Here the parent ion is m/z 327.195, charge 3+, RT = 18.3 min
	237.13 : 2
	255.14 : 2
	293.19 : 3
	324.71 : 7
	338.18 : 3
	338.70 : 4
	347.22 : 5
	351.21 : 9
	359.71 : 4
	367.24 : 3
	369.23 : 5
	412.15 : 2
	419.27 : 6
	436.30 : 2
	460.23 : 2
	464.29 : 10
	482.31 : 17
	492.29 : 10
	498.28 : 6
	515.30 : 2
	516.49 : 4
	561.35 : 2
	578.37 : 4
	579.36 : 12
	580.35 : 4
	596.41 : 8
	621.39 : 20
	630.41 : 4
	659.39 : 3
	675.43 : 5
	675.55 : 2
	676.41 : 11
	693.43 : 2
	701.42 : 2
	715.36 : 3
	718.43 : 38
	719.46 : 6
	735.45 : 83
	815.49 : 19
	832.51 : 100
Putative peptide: FPPRLPPR
Match confidence: 80%
Also possible: anything else (prob. 20%)
Annotation:
| m/z | ion |
|---|---|
| 832.51 | y7 |
| 735.45 | y6 |
| 718.43 | y6-NH3 |
| 621.39 | y5-NH3 |
| 815.49 | y7-NH3 |
| 482.31 | y4 |
| 464.29 | y4-H2O |
| 498.28 | b4 |
| 369.23 | y3 |
| 367.24 | int. PRL |
| 561.35 | int. PPRLP |

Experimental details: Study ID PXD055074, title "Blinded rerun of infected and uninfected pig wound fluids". Source species: Sus scrofa domesticus. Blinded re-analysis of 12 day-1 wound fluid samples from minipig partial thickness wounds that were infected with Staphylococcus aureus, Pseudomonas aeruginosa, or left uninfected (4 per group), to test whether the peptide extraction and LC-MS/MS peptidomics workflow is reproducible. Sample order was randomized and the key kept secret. The sample: material: wound fluid from dressing; time: 24 hours post infection (day 1); extract: endogenous peptides (30 kDa filtrate). The peptides come from proteins digested with trypsin. These spectra were measured on timsTOF HT.